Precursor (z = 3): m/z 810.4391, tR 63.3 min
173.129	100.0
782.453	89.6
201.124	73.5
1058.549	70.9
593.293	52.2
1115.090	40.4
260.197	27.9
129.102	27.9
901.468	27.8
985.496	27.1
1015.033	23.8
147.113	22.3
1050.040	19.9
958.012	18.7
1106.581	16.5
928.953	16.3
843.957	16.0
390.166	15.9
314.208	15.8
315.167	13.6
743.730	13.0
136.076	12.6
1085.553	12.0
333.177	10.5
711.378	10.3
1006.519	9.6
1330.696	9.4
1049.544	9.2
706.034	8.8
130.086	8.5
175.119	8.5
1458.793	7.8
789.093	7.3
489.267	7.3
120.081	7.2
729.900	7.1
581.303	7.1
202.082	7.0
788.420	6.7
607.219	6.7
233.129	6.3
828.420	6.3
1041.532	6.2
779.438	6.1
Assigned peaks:
147.113,y1 +K
260.197,y2 +L
489.267,y4 +ND
788.420,y7 +GLE
1330.696,y11
1458.793,y12 +K
729.900,y12++
779.438,y13++ +V
843.957,y14++ +E
901.468,y15++ +D
958.012,y16++ +L
1015.033,y17++ +N
1058.549,y18++ +S
706.034,y18+++
1115.090,y19++ +L
743.730,y19+++
201.124,b2 +SL
314.208,b3 +L
1085.553,b19++
129.102,y1-H2O
130.086,y1-NH3
593.293,y10-NH3++
1006.519,y17-NH3++
1049.544,y18-H2O++
1050.040,y18-NH3++
1106.581,y19-NH3++
173.129,a2
202.082,internal SN
315.167,internal LSN
First choice: SLLSNLDEVKKEREGLENDLK
Confidence: 90%
PTMs: none | Precursor mass error: +6.0 ppm | Intensity explained: 74% | Backbone bonds with an ion: 13 of 20 | Species: Homo sapiens | Neutral mass: 2428.295 Da

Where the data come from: The sample was prepared from Homo sapiens. Recorded for this sample: clinical group: histologically normal; time: fetal; material: gut; extract: basic reversed-phase peptide fractionation; method: basic reversed-phase fractionation, LTQ Orbitrap Elite; fraction: 07. The proteins were cleaved with trypsin. Peptide fragmentation: HCD.